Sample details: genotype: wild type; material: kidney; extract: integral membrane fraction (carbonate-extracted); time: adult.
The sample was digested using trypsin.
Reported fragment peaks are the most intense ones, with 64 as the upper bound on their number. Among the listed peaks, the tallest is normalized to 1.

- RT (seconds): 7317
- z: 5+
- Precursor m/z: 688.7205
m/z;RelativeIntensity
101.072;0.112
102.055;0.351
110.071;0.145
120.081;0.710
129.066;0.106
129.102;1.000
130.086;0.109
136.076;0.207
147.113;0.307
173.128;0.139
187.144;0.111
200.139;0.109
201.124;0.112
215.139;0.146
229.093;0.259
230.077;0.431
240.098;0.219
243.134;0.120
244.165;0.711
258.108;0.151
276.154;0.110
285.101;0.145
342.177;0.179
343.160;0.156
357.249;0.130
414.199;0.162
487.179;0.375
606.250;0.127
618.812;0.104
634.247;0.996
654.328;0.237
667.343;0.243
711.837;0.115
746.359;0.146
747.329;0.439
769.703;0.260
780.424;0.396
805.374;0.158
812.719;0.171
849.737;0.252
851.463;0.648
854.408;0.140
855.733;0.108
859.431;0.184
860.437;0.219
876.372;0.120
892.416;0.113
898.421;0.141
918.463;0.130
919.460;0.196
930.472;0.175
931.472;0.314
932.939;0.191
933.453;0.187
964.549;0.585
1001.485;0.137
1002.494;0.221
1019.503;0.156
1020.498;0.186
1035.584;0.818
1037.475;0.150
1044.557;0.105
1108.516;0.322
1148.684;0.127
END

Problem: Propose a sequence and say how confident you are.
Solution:
#1 HM(ox)MAFIEQEANEKAEEIDAKAEEEFNIEK | 0.95

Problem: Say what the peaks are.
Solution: 147.113 [y1+], 276.154 [y2+], 1037.475 [y8+], 1108.516 [y9+], 618.812 [y10++], 654.328 [y11++], 711.837 [y12++], 932.939 [y16++], 769.703 [y20+++], 812.719 [y21+++], 898.421 [y23+++], 285.101 [b2+], 487.179 [b4+], 634.247 [b5+], 747.329 [b6+], 876.372 [b7+], 129.102 [y1-H2O+], 130.086 [y1-NH3+], 606.250 [a5+], 101.072 [imm Q], 102.055 [imm E], 110.071 [imm H], 120.081 [imm F]

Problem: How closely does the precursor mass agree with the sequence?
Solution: m/z (calc) = 688.7192; error = +1.9 ppm.

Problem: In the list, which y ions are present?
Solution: y1, y2, y8, y9, y10, y11, y12, y16, y20, y21 and y23.

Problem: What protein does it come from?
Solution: V-type proton ATPase subunit E 1 (Atp6v1e1, P50518), residues 14 to 42; number of other genes with the same peptide: 1.